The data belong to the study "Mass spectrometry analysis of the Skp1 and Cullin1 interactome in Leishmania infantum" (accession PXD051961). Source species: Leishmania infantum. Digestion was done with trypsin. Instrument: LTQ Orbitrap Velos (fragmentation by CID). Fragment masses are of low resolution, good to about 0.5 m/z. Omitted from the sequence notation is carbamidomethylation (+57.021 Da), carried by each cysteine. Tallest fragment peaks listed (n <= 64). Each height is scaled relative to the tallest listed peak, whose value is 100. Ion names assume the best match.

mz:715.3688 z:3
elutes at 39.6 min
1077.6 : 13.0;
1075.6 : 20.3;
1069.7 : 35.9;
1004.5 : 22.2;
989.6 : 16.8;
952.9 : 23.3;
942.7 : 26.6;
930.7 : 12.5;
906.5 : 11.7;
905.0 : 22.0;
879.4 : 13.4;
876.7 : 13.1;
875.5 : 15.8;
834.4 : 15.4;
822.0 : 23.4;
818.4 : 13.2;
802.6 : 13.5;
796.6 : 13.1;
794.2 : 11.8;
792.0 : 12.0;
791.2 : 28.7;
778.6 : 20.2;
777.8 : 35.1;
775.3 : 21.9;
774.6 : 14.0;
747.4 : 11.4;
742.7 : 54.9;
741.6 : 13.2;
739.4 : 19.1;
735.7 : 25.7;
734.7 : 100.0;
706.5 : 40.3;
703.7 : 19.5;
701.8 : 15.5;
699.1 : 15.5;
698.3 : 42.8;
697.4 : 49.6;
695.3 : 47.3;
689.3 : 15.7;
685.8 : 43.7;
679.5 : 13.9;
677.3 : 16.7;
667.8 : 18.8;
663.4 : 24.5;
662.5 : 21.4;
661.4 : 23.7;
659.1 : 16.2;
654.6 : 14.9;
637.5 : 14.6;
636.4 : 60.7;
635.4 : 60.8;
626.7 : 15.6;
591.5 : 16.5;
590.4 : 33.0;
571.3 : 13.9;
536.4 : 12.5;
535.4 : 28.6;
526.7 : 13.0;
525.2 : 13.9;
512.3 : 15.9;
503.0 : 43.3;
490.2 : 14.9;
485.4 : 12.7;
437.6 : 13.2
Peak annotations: [(535.4, "y10²⁺"), (590.4, "y5"), (591.5, "y5+i"), (635.4, "y12²⁺"), (661.4, "y6"), (685.8, "b13²⁺"), (742.7, "y14²⁺ or b14²⁺"), (774.6, "y7"), (777.8, "b15²⁺"), (875.5, "b8"), (942.7, "b18²⁺"), (1004.5, "b9"), (1069.7, "y10"), (1075.6, "b10")]
Best hit: ANCIDSTLEAPVVIASELNK (highly likely, 90%)
Elemental formula: C91H154N24O33S | Theoretical neutral mass: 2143.0831 Da | Error: +0.7 ppm | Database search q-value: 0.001 | Source protein: rRNA 2'-O-methyltransferase fibrillarin (LINF_360038800, A0A6L0Y2A2) | Protein positions: 179-198 | Species: Leishmania infantum